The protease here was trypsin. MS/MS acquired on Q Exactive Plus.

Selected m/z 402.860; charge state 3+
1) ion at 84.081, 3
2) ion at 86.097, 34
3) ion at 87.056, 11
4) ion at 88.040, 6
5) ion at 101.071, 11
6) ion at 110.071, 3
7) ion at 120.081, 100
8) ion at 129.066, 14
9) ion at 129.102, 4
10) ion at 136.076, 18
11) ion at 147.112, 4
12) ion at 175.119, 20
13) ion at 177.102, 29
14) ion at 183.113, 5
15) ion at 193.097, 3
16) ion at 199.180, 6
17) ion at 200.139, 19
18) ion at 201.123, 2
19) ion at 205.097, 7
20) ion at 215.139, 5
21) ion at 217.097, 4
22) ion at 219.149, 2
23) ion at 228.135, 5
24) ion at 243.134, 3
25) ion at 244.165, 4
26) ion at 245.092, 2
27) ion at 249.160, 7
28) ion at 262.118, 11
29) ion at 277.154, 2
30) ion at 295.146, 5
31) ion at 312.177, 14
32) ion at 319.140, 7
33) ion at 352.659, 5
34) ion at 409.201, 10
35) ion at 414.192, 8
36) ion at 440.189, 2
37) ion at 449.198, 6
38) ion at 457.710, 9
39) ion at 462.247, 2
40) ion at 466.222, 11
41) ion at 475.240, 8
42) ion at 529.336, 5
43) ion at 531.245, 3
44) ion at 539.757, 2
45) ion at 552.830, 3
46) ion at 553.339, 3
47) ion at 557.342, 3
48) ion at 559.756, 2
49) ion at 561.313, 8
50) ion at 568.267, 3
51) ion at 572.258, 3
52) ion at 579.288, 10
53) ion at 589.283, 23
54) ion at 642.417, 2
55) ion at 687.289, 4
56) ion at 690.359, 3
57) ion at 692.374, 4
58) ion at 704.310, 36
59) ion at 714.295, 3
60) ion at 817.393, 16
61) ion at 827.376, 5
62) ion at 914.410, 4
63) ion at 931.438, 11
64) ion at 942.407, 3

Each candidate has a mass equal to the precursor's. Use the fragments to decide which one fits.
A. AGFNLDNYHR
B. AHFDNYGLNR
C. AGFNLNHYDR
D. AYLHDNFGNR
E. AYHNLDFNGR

A, namely AGFNLDNYHR.

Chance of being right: 0.99
Peak assignments:
175.119,y1
312.177,y2
475.240,y3
589.283,y4
295.146,y4^2
704.310,y5
352.659,y5^2
817.393,y6
409.201,y6^2
931.438,y7
466.222,y7^2
539.757,y8^2
568.267,y9^2
129.066,b2
572.258,y4-17
687.289,y5-17
914.410,y7-17
457.710,y7-17^2
531.245,y8-17^2
559.756,y9-17^2
101.071,a2
177.102,internal-GF-28
200.139,internal-NL-28
205.097,internal-GF
228.135,internal-NL
262.118,internal-FN
319.140,internal-GFN
86.097,imm(L/I)
87.056,imm(N)
88.040,imm(D)
110.071,imm(H)
120.081,imm(F)
136.076,imm(Y)